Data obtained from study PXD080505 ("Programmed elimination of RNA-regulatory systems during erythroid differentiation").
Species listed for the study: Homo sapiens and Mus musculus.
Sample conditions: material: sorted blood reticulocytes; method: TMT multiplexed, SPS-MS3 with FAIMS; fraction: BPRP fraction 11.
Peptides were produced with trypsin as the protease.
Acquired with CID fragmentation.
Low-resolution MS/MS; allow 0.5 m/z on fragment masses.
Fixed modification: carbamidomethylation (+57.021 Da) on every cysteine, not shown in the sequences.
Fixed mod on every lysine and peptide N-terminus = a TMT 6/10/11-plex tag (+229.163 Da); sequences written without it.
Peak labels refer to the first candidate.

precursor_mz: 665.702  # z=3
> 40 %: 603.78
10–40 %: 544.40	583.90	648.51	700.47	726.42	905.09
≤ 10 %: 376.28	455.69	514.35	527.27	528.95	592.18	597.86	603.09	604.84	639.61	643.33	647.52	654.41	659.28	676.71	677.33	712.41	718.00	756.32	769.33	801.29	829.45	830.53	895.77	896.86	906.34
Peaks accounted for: 544.40 [y3]; 583.90 [b9++]; 597.86 [b13-H2O+++]; 603.78 [b13+++]; 643.33 [y4]; 648.51 [b10++]; 654.41 [b4]; 676.71 [b11++]; 700.47 [y5]; 726.42 [b12++]; 829.45 [y6]; 830.53 [y6 iso1]; 905.09 [b13++]
Call: SHAEDLGNLEGVKPA
Probability correct: 0.99
Modifications: only the fixed ones | Chemical formula: C81[13C]8H145N21[15N]2O28 | Bond coverage: 6 of 14 | Source protein: Band 3 anion transport protein (Slc4a1, P04919) | Location: 176-190 | Species: Mus musculus | Measured neutral mass: 1994.084 Da | Specificity: one end was not made by the enzyme